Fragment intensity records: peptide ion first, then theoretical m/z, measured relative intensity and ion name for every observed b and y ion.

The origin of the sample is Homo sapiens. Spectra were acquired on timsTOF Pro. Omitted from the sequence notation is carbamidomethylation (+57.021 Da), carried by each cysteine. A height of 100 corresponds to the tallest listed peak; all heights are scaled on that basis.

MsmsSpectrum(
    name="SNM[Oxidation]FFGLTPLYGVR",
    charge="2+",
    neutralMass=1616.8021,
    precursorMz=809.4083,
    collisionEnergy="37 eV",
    masses=np.array([331.2088, 349.1176, 496.1860, 643.2545, 704.4090, 805.4567, 813.3600, 918.5407, 975.5622, 1122.6306]),
    heights=np.array([61, 56, 77, 50, 46, 100, 50, 69, 62, 57]),
    ion=["y3", "b3", "b4", "b5", "y6", "y7", "b7", "y8", "y9", "y10"]
)

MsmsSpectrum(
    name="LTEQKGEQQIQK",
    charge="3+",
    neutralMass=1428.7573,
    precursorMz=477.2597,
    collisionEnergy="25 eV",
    masses=np.array([275.1714, 388.2554, 479.7694, 516.3140, 521.7618, 543.7988, 578.3038, 608.3200, 644.3726, 657.3566, 658.8439, 773.4152, 786.3992, 830.4366, 958.5316, 1042.5164]),
    heights=np.array([46, 32, 53, 27, 53, 29, 44, 18, 37, 32, 100, 21, 22, 39, 26, 13]),
    ion=["y2", "y3", "y8^2", "y4", "b9^2", "y9^2", "b10^2", "y10^2", "y5", "b6", "y11^2", "y6", "b7", "y7", "y8", "b9"]
)

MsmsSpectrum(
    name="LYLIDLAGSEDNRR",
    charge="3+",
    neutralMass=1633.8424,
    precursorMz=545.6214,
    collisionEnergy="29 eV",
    masses=np.array([277.1547, 390.2387, 445.2630, 452.7152, 503.3228, 509.2572, 560.2899, 566.7707, 618.3497, 623.3127, 679.8548, 689.3325, 761.3864, 833.3860, 904.4232]),
    heights=np.array([80, 50, 58, 53, 36, 61, 38, 77, 24, 42, 100, 45, 74, 70, 27]),
    ion=["b2", "b3", "y3", "y8^2", "b4", "y9^2", "y4", "y10^2", "b5", "y11^2", "y12^2", "y5", "y13^2", "y7", "y8"]
)

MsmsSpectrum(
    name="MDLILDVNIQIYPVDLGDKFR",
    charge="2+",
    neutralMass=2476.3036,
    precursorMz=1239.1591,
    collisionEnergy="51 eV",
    masses=np.array([247.0747, 360.1588, 450.2823, 473.2428, 565.3093, 586.3269, 622.3307, 735.4148, 800.4222, 1027.5492, 1046.5629, 1209.6262, 1450.7689]),
    heights=np.array([100, 69, 54, 82, 55, 85, 83, 66, 22, 58, 60, 61, 49]),
    ion=["b2", "b3", "y3", "b4", "y4", "b5", "y5", "y6", "b7", "b9", "y9", "y10", "y12"]
)

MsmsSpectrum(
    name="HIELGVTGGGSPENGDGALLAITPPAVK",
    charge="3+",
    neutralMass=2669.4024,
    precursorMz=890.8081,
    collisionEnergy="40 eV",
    masses=np.array([251.1503, 380.1928, 404.2216, 432.7323, 493.2769, 504.7591, 511.3239, 550.2984, 612.3715, 649.3668, 703.3389, 725.4556, 750.4145, 760.8524, 789.3632, 796.4927, 807.4359, 824.8817, 831.9567, 864.4574, 881.4238, 909.5768, 921.4789, 937.9658, 1008.5109, 1011.5287, 1022.6608, 1030.0264, 1150.7195, 1436.8108]),
    heights=np.array([36, 45, 59, 41, 54, 24, 100, 47, 87, 93, 34, 41, 32, 49, 72, 34, 20, 51, 82, 15, 41, 40, 71, 9, 73, 6, 20, 38, 15, 25]),
    ion=["b2", "b3", "b8^2", "b9^2", "b4", "b11^2", "y5", "b5", "y6", "b6", "b15^2", "y7", "b7", "b16^2", "b17^2", "y8", "b8", "b18^2", "y17^2", "b9", "b19^2", "y9", "b10", "b20^2", "b11", "y22^2", "y10", "b22^2", "y12", "y15"]
)